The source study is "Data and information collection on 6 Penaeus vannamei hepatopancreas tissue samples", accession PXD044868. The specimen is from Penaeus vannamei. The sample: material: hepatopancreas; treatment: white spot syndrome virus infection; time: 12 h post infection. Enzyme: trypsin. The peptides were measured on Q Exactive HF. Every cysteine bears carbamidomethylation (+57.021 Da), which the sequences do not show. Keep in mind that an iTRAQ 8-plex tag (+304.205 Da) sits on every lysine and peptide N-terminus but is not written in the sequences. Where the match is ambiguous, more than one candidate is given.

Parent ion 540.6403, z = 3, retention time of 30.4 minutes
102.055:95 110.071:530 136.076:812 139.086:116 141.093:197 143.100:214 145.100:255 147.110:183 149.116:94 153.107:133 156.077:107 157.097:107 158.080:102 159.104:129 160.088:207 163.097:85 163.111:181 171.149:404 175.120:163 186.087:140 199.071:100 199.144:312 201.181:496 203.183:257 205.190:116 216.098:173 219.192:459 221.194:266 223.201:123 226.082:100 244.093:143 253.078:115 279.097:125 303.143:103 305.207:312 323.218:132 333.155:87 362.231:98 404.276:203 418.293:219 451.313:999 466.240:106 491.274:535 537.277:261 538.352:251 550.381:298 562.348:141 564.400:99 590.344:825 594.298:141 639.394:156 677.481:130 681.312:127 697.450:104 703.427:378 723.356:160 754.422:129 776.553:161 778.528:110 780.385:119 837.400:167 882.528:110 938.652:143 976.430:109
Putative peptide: GEVIYDTSK (secure)
Mods: only the fixed ones
Formula: C58[13C]14H118N16[15N]2O23
Precursor mass error: -2.3 ppm
Share of listed intensity explained: 32%
Cleavages seen: 8 of 8
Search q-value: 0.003
Protein match: GDP-L-fucose synthase (C7M84_003428, A0A3R7MB09)
Protein's organism: Penaeus vannamei
Observed mass: 1618.899 Da
Fragment matches:
102.055 95 immonium E
110.071 530 n/a
136.076 812 immonium Y
139.086 116 n/a
141.093 197 n/a
143.100 214 n/a
145.100 255 n/a
147.110 183 n/a
149.116 94 n/a
153.107 133 n/a
156.077 107 n/a
157.097 107 n/a
158.080 102 n/a
159.104 129 n/a
160.088 207 n/a
163.097 85 n/a
163.111 181 n/a
171.149 404 n/a
175.120 163 n/a
186.087 140 n/a
199.071 100 n/a
199.144 312 n/a
201.181 496 n/a
203.183 257 n/a
205.190 116 n/a
216.098 173 n/a
219.192 459 n/a
221.194 266 n/a
223.201 123 n/a
226.082 100 n/a
244.093 143 n/a
253.078 115 n/a
279.097 125 n/a
303.143 103 n/a
305.207 312 n/a
323.218 132 n/a
333.155 87 n/a
362.231 98 b1
404.276 203 n/a
418.293 219 n/a
451.313 999 y1
466.240 106 n/a
491.274 535 b2
537.277 261 n/a
538.352 251 y2
550.381 298 n/a
562.348 141 a3
564.400 99 n/a
590.344 825 b3
594.298 141 n/a
639.394 156 y3
677.481 130 n/a
681.312 127 n/a
697.450 104 n/a
703.427 378 b4
723.356 160 n/a
754.422 129 y4
776.553 161 n/a
778.528 110 n/a
780.385 119 n/a
837.400 167 n/a
882.528 110 n/a
938.652 143 n/a
976.430 109 n/a